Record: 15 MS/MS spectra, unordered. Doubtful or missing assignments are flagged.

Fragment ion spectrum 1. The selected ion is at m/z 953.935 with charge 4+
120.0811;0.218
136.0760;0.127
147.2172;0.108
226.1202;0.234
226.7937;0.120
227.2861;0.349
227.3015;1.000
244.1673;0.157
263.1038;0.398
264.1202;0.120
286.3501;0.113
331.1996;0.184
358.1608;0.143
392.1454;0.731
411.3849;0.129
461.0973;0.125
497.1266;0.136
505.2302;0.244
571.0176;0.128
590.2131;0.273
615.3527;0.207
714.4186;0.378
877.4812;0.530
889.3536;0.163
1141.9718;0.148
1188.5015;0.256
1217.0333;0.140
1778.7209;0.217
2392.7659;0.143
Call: FDELPDDFDPSGRPGSFDDGDPQTTNLYVGNLSPK
Probability correct: 0.60
Other possibilities: nothing close
Explained peaks:
b3 392.1454
y8 877.4812
b2 263.1038
y7 714.4186
int PDDFD 590.2131
b4 505.2302
int PQ 226.1202
F immonium 120.0811
y6 615.3527
y3 331.1996
y2 244.1673
int DEL 358.1608
Y immonium 136.0760

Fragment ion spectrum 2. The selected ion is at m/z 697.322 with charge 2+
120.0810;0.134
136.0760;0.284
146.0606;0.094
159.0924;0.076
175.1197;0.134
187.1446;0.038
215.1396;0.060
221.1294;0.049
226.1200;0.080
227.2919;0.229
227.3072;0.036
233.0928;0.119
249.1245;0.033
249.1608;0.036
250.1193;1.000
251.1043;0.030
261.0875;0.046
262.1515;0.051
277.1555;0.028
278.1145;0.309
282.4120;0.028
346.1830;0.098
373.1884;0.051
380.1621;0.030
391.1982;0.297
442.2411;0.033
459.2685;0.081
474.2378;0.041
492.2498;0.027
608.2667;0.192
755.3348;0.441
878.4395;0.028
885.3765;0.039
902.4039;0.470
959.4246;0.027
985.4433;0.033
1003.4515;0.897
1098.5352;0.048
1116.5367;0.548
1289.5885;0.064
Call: NYLTFFC[+45.9877]LGNR
Probability correct: 0.99
Other possibilities: nothing close
Matched intensity: 86%
Explained peaks:
a2 250.1193
y8 1003.4515
y9 1116.5367
y7 902.4039
y6 755.3348
b2 278.1145
b3 391.1982
Y immonium 136.0760
y5 608.2667
y1 175.1197
F immonium 120.0810
y3 346.1830
y4 459.2685
int LT 215.1396
b3-H2O 373.1884
int TF-CO 221.1294
y9-H2O 1098.5352
b2-NH3 261.0875
b4-H2O 474.2378
y7-NH3 885.3765
int LT-CO 187.1446
int YL-CO 249.1608
int TF 249.1245
y8-H2O 985.4433
y4-NH3 442.2411
int YL 277.1555
b4 492.2498

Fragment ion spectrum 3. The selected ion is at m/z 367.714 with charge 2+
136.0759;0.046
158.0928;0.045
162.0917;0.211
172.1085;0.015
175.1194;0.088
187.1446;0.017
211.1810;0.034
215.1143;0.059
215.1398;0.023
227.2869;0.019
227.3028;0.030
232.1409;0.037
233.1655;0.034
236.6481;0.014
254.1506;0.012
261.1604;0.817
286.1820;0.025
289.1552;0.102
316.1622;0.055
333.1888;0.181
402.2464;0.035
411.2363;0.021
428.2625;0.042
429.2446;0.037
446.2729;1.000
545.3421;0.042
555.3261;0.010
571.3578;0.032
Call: LFGGVNK
Probability correct: 0.60
Other possibilities: nothing close
Explained peaks:
b2 261.1604
a2 233.1655

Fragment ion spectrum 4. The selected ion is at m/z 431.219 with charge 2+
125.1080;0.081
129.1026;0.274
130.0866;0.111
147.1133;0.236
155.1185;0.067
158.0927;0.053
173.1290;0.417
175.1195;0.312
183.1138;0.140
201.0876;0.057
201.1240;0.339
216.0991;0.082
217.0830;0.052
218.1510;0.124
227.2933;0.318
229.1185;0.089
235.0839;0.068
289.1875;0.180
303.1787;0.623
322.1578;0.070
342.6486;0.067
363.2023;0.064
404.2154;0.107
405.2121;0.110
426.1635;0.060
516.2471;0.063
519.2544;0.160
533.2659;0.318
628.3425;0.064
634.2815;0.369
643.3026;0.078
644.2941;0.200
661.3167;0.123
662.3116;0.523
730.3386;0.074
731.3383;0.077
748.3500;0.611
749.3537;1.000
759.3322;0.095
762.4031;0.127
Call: LSQEDAAK
Probability correct: 0.99
Other possibilities: nothing close
Matched intensity: 39%
Explained peaks:
y7 748.3500
a2 173.1290
b2 201.1240
y1-H2O 129.1026
y1 147.1133
b6 644.2941
y3 289.1875
b2-H2O 183.1138
y2 218.1510
y6 661.3167
y1-NH3 130.0866
y4 404.2154
y6-H2O 643.3026
y7-H2O 730.3386
y6-H2O^2 322.1578

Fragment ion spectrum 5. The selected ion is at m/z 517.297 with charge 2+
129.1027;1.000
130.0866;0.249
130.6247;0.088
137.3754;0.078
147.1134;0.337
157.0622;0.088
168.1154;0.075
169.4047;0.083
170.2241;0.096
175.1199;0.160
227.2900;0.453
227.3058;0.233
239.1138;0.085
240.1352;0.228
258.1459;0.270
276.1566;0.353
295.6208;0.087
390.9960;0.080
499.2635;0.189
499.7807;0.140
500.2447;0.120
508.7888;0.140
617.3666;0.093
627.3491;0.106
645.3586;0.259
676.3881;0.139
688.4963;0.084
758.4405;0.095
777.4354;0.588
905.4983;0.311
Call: KQTSTVIEK
Probability correct: 0.99
Other possibilities: nothing close
Matched intensity: 66%
Explained peaks:
y1-H2O 129.1027
y7 777.4354
y2 276.1566
y1 147.1134
y8 905.4983
y2-H2O 258.1459
b6 645.3586
y1-NH3 130.0866
b2-NH3 240.1352
precursor-NH3^2 508.7888
y6 676.3881
b6-H2O 627.3491
b7 758.4405
a6 617.3666

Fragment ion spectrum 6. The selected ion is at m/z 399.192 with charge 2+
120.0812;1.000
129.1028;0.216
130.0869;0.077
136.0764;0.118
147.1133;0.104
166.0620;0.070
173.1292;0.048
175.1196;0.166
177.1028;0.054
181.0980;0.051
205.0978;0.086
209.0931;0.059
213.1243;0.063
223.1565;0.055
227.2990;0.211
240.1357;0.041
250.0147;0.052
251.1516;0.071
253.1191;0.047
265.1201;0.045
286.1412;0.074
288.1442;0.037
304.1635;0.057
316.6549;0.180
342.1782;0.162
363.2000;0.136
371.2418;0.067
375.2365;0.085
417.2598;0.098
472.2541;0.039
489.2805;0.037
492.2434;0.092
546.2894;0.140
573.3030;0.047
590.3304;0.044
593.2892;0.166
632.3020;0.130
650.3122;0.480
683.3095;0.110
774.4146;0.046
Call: FGTETSR
Probability correct: 0.99
Other possibilities: nothing close
Matched intensity: 52%
Explained peaks:
F immonium 120.0812
y6 650.3122
y6-H2O^2 316.6549
y5 593.2892
y1 175.1196
y3 363.2000
y6-H2O 632.3020
y4 492.2434
b2 205.0978
a2 177.1028
y5-H2O^2 288.1442

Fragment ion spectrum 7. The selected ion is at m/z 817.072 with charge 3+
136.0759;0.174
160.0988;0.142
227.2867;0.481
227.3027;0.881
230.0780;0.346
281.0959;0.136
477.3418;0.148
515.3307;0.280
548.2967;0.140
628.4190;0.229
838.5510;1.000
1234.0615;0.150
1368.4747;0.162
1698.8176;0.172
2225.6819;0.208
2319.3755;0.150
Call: DNYEQTEPATYNNAPLLGVLAR
Probability correct: 0.60
Other possibilities: nothing close
Explained peaks:
y8 838.5510
b2 230.0780
y5 515.3307
y6 628.4190
Y immonium 136.0759

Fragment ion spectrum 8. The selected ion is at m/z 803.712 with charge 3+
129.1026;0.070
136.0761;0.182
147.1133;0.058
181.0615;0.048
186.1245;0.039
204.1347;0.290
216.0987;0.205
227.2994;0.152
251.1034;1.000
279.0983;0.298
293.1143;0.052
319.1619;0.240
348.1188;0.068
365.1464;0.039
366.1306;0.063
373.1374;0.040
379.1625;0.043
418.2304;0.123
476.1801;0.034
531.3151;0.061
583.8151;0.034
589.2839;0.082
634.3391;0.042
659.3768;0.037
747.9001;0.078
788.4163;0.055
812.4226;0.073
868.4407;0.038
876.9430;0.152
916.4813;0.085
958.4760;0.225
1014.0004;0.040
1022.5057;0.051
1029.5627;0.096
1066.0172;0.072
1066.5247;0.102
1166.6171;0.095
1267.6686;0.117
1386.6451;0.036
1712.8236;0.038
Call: DYSQYEENITHLQEQIVDGK
Probability correct: 0.99
Other possibilities: nothing close
Matched intensity: 91%
Explained peaks:
a2 251.1034
b2 279.0983
y2 204.1347
y3 319.1619
y16^2 958.4760
int SQ 216.0987
Y immonium 136.0761
y15^2 876.9430
y4 418.2304
y11 1267.6686
y18^2 iso1 1066.5247
y9 1029.5627
y10 1166.6171
y8 916.4813
y13^2 747.9001
y14^2 812.4226
y18^2 1066.0172
y1-H2O 129.1026
b3-H2O 348.1188
b3 366.1306
y5 531.3151
y1 147.1133
y7 788.4163
int YE 293.1143
y17^2 1022.5057
int YSQ 379.1625
y11^2 634.3391
int EEN 373.1374
y17-NH3^2 1014.0004
y2-H2O 186.1245
y6 659.3768
b4-H2O 476.1801
y10^2 583.8151

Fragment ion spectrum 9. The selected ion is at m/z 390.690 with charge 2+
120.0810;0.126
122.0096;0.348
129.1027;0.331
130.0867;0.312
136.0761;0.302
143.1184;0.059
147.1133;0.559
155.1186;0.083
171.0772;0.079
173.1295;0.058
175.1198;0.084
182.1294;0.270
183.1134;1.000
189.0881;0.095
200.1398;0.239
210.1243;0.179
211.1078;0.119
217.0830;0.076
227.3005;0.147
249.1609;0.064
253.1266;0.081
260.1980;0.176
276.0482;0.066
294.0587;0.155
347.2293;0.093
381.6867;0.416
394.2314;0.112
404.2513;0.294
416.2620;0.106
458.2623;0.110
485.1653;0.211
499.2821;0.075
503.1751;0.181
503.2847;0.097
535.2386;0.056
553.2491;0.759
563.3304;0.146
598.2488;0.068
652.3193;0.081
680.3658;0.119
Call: QVC[+45.9877]GSLK
Probability correct: 0.99
Other possibilities: nothing close
Matched intensity: 51%
Explained peaks:
y5 553.2491
y1 147.1133
precursor-H2O^2 381.6867
y1-H2O 129.1027
y1-NH3 130.0867
y4 404.2513
a2 200.1398
b5-H2O 503.1751
b2-H2O 210.1243
y2 260.1980
int C[+45.9877]GS 294.0587
b2-NH3 211.1078
y3 347.2293
y6 652.3193
int C[+45.9877]GS-H2O 276.0482
y5-H2O 535.2386

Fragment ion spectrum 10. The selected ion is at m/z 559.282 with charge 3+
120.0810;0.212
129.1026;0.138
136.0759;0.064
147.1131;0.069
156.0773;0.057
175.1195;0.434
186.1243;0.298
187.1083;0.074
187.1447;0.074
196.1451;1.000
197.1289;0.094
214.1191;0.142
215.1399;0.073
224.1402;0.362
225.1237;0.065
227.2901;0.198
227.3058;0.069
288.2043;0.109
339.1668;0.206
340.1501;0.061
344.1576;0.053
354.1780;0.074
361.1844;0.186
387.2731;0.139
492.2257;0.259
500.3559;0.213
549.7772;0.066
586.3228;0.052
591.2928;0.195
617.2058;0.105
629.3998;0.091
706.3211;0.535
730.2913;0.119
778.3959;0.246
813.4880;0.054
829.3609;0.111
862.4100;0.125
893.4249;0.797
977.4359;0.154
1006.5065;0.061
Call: NVSALTLDGVDVMGER
Probability correct: 0.99
Other possibilities: nothing close
Matched intensity: 34%
Explained peaks:
y6 706.3211
y1 175.1195
a2 186.1243
y4 492.2257
y5 591.2928
y3 361.1844
y9 977.4359
b2 214.1191
y8 862.4100
b4-H2O 354.1780
y3-NH3 344.1576
b6 586.3228

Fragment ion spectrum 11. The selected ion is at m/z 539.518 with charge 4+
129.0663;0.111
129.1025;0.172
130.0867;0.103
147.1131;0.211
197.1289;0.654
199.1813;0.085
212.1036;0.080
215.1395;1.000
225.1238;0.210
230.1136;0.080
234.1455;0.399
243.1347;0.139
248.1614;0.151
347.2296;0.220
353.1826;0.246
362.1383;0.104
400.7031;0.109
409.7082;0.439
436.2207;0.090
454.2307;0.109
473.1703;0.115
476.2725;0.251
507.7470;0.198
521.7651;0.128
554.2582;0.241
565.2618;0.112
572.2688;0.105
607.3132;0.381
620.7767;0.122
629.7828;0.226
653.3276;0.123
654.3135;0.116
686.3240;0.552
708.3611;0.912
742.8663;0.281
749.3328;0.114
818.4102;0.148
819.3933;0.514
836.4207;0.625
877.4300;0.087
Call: QTVENVLIEDHKDQEETK
Probability correct: 0.99
Other possibilities: nothing close
Matched intensity: 31%
Explained peaks:
y11^2 686.3240
y12^2 742.8663
b5-H2O 554.2582
y10^2 629.7828
y1 147.1131
y8^2 507.7470
y1-H2O 129.1025
y2 248.1614
b6-H2O 653.3276
y10-H2O^2 620.7767
b6-NH3 654.3135
y6 749.3328
y9^2 565.2618
b5 572.2688
y1-NH3 130.0867
y7 877.4300
b2-H2O 212.1036
b2 230.1136

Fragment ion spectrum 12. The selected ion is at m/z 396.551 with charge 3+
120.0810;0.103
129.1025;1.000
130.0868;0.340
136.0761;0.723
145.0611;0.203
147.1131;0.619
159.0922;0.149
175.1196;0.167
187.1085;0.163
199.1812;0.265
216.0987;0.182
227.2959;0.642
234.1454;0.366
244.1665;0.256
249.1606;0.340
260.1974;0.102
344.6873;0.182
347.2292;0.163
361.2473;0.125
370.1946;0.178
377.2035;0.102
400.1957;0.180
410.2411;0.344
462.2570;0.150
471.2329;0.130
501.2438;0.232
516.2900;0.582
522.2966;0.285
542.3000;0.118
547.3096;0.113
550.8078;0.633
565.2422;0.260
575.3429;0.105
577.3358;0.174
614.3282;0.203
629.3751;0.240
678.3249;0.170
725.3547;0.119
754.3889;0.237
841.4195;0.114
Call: SGSRPQLDLSK
Probability correct: 0.99
Other possibilities: nothing close
Matched intensity: 38%
Explained peaks:
y1-H2O 129.1025
y10^2 550.8078
y1 147.1131
y2 234.1454
y1-NH3 130.0868
y9^2 522.2966
b2 145.0611
y3 347.2292
y4 462.2570
y10-NH3^2 542.3000
b8 841.4195
y5 575.3429

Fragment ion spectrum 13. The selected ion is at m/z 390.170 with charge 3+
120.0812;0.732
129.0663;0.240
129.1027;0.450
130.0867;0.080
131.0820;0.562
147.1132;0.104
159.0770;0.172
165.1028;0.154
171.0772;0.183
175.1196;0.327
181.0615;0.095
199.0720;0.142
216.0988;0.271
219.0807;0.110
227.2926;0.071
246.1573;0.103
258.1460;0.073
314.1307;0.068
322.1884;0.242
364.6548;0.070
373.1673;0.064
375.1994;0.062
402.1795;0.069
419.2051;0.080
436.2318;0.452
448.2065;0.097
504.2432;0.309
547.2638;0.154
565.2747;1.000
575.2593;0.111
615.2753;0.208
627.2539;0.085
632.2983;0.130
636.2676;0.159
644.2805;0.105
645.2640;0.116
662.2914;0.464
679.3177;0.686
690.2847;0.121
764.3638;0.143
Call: SADMKDDMQK
Probability correct: 0.99
Other possibilities: nothing close
Matched intensity: 21%
Explained peaks:
a2 131.0820
y1-H2O 129.1027
b2 159.0770
y5 636.2676
y6 764.3638
y1 147.1132
y7^2 448.2065
y1-NH3 130.0867
y2-NH3 258.1460

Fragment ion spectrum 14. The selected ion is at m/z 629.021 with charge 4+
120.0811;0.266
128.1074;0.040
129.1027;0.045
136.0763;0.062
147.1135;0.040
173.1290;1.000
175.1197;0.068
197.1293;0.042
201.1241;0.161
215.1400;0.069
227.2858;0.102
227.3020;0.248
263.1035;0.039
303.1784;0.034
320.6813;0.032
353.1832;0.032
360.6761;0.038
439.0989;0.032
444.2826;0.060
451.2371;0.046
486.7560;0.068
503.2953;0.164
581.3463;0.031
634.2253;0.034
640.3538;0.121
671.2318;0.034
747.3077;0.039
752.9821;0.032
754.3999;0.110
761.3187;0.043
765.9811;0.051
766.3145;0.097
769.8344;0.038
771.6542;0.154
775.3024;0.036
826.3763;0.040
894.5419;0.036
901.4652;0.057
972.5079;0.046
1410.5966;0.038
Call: SLGGFC[+45.9877]NHLQSSC[+45.9877]DAFNHSLQR
Probability correct: 0.99
Other possibilities: nothing close
Matched intensity: 68%
Explained peaks:
a2 173.1290
F immonium 120.0811
y4 503.2953
b2 201.1241
y20^3 771.6542
y5 640.3538
y6 754.3999
y8^2 486.7560
y1 175.1197
y7 901.4652
y8 972.5079
y7^2 451.2371
y13-NH3^2 761.3187
y14^2 826.3763
y13^2 769.8344
y12 1410.5966
y2 303.1784
y5^2 320.6813
int SSC[+45.9877]D 439.0989

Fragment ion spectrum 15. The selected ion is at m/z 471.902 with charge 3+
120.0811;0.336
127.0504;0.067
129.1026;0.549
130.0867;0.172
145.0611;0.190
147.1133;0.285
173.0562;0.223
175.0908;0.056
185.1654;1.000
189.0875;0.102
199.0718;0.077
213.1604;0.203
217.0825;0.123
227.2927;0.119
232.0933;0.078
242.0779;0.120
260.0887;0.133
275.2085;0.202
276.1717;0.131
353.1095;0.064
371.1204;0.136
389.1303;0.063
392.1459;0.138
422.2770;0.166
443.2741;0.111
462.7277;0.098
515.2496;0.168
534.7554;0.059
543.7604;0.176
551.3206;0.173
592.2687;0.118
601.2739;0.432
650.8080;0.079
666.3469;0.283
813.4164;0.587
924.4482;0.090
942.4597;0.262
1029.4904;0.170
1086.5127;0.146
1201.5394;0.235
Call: IVDGSEFDEFKK
Probability correct: 0.99
Other possibilities: nothing close
Matched intensity: 87%
Explained peaks:
a2 185.1654
y6 813.4164
y1-H2O 129.1026
F immonium 120.0811
y1 147.1133
y5 666.3469
y7 942.4597
y10 1201.5394
int DG 173.0562
b2 213.1604
y2 275.2085
int GS 145.0611
y9^2 543.7604
y4 551.3206
y1-NH3 130.0867
y8 1029.4904
y8^2 515.2496
y3 422.2770
y9 1086.5127
int EFD 392.1459
int DGS 260.0887
int FK 276.1717
int SE 217.0825
int DGS-H2O 242.0779
y10-H2O^2 592.2687
int SE-CO 189.0875
y7-H2O^2 462.7277
y7-H2O 924.4482
y11^2 650.8080
int SE-H2O 199.0718
int GS-H2O 127.0504
int DGSE 389.1303
y9-H2O^2 534.7554

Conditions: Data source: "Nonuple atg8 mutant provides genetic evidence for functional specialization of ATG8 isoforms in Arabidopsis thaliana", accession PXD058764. Sampled organism(s): Arabidopsis thaliana. Experimental condition: strain: Col-0; material: seedlings, 7-day-old; extract: streptavidin pull-down of biotinylated proteins, on-bead trypsin digest. Digestion of the proteins employed trypsin. MS2 spectra: HCD, acquired on Orbitrap Exploris 480.